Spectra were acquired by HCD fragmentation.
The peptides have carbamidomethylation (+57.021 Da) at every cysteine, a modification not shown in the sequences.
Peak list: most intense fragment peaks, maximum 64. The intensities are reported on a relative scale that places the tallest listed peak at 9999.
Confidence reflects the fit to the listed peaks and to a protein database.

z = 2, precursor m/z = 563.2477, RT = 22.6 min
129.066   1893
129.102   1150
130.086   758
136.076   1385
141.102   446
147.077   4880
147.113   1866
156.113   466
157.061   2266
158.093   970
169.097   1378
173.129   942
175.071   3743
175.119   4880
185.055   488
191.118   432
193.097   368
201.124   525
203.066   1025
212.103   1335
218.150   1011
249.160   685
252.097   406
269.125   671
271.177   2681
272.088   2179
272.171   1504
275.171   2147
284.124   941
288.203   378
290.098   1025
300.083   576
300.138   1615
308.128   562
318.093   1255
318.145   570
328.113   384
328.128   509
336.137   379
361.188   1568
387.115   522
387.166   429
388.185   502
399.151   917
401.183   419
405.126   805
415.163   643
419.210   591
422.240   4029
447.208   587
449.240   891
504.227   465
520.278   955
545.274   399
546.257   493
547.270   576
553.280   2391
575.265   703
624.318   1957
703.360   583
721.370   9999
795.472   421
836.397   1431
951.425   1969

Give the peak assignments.
147.113 is y1 | 218.150 is y2 | 275.171 is y3 | 422.240 is y4 | 553.280 is y5 | 624.318 is y6 | 721.370 is y7 | 361.188 is y7^2+ | 836.397 is y8 | 951.425 is y9 | 175.071 is b2 | 290.098 is b3 | 405.126 is b4 | 129.102 is y1-18 | 130.086 is y1-17 | 201.124 is y2-17 | 157.061 is b2-18 | 272.088 is b3-18 | 387.115 is b4-18 | 147.077 is a2 | 129.066 is int(GA) | 141.102 is int(PA-28) | 169.097 is int(PA) | 185.055 is int(SD-18) | 203.066 is int(SD) | 284.124 is int(DPA) | 300.083 is int(SDD-18) | 300.138 is int(PAM) | 318.093 is int(SDD) | 328.113 is int(DDP) | 336.137 is int(MFG) | 399.151 is int(DDPA) | 415.163 is int(DPAM) | 447.208 is int(PAMF) | 504.227 is int(PAMFG) | 575.265 is int(PAMFGA)

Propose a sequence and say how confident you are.
#1 SSDDPAMFGAK, high